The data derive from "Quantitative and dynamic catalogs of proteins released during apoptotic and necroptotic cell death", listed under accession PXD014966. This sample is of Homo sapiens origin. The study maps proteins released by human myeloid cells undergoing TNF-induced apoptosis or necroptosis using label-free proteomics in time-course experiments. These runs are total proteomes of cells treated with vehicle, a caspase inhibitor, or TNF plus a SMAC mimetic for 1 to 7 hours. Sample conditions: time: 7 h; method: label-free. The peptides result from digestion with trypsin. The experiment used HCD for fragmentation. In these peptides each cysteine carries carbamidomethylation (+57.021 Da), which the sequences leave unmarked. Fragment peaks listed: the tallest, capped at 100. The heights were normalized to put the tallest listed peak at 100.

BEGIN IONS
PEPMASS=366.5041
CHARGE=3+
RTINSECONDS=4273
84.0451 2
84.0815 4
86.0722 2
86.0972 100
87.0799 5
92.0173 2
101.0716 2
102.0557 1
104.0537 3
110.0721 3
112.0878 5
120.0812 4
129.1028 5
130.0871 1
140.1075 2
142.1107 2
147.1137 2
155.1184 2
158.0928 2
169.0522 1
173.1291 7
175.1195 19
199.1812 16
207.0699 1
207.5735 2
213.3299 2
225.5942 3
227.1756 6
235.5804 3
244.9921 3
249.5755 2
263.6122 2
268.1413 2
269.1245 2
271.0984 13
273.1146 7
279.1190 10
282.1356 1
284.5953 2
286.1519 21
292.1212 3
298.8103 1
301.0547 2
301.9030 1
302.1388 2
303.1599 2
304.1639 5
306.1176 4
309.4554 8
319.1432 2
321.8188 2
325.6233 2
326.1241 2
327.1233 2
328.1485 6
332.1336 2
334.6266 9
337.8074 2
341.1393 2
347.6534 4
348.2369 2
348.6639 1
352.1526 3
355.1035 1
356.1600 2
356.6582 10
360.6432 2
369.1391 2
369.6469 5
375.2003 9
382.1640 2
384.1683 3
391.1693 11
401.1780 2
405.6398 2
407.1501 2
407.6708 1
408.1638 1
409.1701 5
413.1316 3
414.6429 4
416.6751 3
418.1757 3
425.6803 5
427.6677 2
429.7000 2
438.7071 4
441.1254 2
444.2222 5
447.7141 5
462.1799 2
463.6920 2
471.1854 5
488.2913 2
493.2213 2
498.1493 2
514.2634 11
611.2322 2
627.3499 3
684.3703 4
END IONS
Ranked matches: none found
Observed mass: 1096.490 Da